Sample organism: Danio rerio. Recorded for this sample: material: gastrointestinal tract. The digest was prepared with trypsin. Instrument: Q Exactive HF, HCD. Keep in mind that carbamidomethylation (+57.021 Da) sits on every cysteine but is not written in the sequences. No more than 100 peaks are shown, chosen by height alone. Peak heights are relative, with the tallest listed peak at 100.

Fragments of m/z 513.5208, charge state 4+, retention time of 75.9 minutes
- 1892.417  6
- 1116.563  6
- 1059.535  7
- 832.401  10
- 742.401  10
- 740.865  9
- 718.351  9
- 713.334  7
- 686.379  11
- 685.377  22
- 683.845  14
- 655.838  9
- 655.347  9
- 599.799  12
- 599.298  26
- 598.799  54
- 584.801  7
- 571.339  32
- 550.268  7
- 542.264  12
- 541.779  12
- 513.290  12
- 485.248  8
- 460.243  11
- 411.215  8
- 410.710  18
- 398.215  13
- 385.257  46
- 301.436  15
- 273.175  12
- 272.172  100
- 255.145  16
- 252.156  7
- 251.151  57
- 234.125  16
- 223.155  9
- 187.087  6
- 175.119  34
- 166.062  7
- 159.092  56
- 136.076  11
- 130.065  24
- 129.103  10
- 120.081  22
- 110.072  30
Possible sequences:
  LHFSPTHVYNLGNWIPR | 99%
Modifications: none
Precursor mass error: +0.2 ppm
Bonds covered: 13 of 16
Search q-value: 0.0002
Taxon: Danio rerio
Ions assigned:
- 175.119: y1
- 272.172: y2
- 385.257: y3
- 571.339: y4
- 685.377: y5
- 742.401: y6
- 251.151: b2
- 398.215: b3
- 485.248: b4
- 410.710: b7 2+
- 460.243: b8 2+
- 541.779: b9 2+
- 598.799: b10 2+
- 655.347: b11 2+
- 683.845: b12 2+
- 740.865: b13 2+
- 255.145: y2-NH3
- 234.125: b4-H2O 2+
- 223.155: a2
- 110.072: imm H
- 120.081: imm F
- 136.076: imm Y
- 159.092: imm W
- 252.156: b2 iso1
- 273.175: y2 iso1
- 411.215: b7 2+ iso1
- 599.298: b10 2+ iso1
- 599.799: b10 2+ iso2
- 686.379: y5 iso1